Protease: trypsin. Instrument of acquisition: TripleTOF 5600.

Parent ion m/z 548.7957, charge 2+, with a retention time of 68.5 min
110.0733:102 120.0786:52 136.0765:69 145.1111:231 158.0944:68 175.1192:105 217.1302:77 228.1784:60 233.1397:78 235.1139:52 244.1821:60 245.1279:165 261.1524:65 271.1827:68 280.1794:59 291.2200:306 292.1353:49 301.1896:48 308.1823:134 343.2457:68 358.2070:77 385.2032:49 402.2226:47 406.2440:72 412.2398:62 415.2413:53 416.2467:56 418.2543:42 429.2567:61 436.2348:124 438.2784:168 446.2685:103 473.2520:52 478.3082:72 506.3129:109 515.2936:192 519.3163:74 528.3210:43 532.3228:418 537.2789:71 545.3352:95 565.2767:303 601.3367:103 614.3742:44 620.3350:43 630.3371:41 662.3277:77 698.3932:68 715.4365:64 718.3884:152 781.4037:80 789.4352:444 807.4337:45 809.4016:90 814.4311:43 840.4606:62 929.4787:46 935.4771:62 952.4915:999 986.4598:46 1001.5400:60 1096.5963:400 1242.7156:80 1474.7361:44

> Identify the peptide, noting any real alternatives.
{"[iTRAQ4plex]-YAGEPFLR": "confident"}

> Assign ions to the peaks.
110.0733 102 ?
120.0786 52 immonium F
136.0765 69 immonium Y
145.1111 231 whole tag
158.0944 68 y1-17
175.1192 105 y1
217.1302 77 ?
228.1784 60 ?
233.1397 78 ?
235.1139 52 ?
244.1821 60 ?
245.1279 165 ?
261.1524 65 ?
271.1827 68 ?
280.1794 59 a1
291.2200 306 ?
292.1353 49 ?
301.1896 48 ?
308.1823 134 ?
343.2457 68 ?
358.2070 77 ?
385.2032 49 ?
402.2226 47 ?
406.2440 72 ?
412.2398 62 ?
415.2413 53 ?
416.2467 56 ?
418.2543 42 ?
429.2567 61 ?
436.2348 124 b3
438.2784 168 ?
446.2685 103 ?
473.2520 52 ?
478.3082 72 ?
506.3129 109 ?
515.2936 192 y4-17
519.3163 74 ?
528.3210 43 ?
532.3228 418 y4
537.2789 71 a4
545.3352 95 ?
565.2767 303 b4
601.3367 103 ?
614.3742 44 ?
620.3350 43 ?
630.3371 41 ?
662.3277 77 b5
698.3932 68 ?
715.4365 64 ?
718.3884 152 y6
781.4037 80 a6
789.4352 444 y7
807.4337 45 ?
809.4016 90 b6
814.4311 43 ?
840.4606 62 ?
929.4787 46 ?
935.4771 62 ?
952.4915 999 ?
986.4598 46 ?
1001.5400 60 ?
1096.5963 400 parent
1242.7156 80 ?
1474.7361 44 ?

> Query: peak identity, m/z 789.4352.
At m/z 789.4352 the ion is y7, which denotes the last 7 residues (AGEPFLR), charge 1+.